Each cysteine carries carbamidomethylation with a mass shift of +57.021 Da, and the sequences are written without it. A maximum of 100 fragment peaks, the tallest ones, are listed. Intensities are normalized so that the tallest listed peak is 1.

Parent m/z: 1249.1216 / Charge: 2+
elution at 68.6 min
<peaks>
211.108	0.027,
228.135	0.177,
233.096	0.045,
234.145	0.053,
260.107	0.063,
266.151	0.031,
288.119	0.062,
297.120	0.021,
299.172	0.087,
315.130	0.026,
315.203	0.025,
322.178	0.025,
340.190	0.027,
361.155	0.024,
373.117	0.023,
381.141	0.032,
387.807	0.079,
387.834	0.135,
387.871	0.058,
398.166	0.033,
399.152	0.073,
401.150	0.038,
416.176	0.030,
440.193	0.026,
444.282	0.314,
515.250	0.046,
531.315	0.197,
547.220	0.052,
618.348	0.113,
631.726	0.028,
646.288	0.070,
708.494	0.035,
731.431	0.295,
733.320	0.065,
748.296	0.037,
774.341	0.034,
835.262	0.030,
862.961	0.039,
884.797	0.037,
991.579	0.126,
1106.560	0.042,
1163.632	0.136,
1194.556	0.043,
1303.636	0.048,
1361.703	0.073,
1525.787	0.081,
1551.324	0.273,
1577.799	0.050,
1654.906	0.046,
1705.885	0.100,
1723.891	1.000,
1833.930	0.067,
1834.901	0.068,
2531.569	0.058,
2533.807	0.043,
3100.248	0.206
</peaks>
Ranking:
1. VQADTMQPTFQSGDFILSSPLSK, probability 99%
Theoretical neutral mass: 2496.2206 Da
Precursor mass error: +3.2 ppm
Matched intensity: 64%
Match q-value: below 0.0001
From protein: Signal peptidase I (lepB, A0AAE6M7P8)
Residues whose order the peaks leave open: V1-Q2, D4-T5, P8-T9, F10-S12, G13-D14, F15-I16, P20-L21, S22-K23
Peaks accounted for:
* 234.145 = y2 +SK
* 444.282 = y4 +PL
* 531.315 = y5 +S
* 618.348 = y6 +S
* 731.431 = y7 +L
* 991.579 = y9 +FI
* 1163.632 = y11 +GD
* 1525.787 = y14 +FQS
* 1723.891 = y16 +PT
* 228.135 = b2 +VQ
* 299.172 = b3 +A
* 515.250 = b5 +DT
* 646.288 = b6 +M
* 774.341 = b7 +Q
* 1361.703 = y13-17
* 1705.885 = y16-18
* 1833.930 = y17-18
* 211.108 = b2-17
* 233.096 = internal-TM
* 260.107 = internal-MQ
* 288.119 = internal-ADT
* 315.130 = internal-QAD
* 361.155 = internal-TMQ
* 416.176 = internal-QADT

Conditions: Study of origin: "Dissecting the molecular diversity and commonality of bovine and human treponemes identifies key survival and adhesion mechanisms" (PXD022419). Sample details: organism: Treponema phagedenis; material: cell pellet. Digestion protease: trypsin. Analysis was carried out on Q Exactive.